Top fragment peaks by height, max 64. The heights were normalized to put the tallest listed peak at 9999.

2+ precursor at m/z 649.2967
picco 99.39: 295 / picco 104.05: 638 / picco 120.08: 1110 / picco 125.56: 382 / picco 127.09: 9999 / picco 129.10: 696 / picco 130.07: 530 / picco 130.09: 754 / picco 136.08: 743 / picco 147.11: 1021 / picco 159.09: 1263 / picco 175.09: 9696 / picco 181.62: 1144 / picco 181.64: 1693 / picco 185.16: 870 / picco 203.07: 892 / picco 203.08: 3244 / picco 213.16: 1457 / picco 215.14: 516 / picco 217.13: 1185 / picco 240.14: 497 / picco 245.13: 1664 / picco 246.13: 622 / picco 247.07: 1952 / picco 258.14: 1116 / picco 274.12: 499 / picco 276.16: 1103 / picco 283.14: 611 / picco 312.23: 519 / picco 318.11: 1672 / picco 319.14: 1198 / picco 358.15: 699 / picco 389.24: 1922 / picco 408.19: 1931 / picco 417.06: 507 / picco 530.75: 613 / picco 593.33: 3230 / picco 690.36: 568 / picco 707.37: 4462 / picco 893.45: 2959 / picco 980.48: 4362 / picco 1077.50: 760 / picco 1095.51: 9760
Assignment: AMDSWNGFLEK (confidence 0.99)
PTMs: none
Explained intensity: 68%
Backbone bonds with an ion: 8 of 10
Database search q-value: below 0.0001
Matched peaks: 1095.51: y9+; 175.09: a2+; 707.37: y6+; 980.48: y8+; 203.08: b2+; 593.33: y5+; 893.45: y7+; 247.07: int(MD); 389.24: y3+; 318.11: b3+; 159.09: W immonium; 319.14: int(NGF); 258.14: y2-H2O+; 120.08: F immonium; 276.16: y2+; 147.11: y1+; 203.07: int(DS); 1077.50: y9-H2O+; 130.09: y1-NH3+; 129.10: y1-H2O+; 104.05: M immonium; 246.13: int(SW-CO); 690.36: y6-NH3+; 274.12: int(SW)

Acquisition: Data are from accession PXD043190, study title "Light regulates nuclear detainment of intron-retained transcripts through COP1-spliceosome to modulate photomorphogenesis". Source organism: Arabidopsis thaliana. The sample: genotype: DCS1 overexpression (YFP tag); treatment: immunoprecipitation bait DCS1 (YFP tag). Digestion was done with trypsin. Data were collected with HCD fragmentation on Orbitrap Fusion.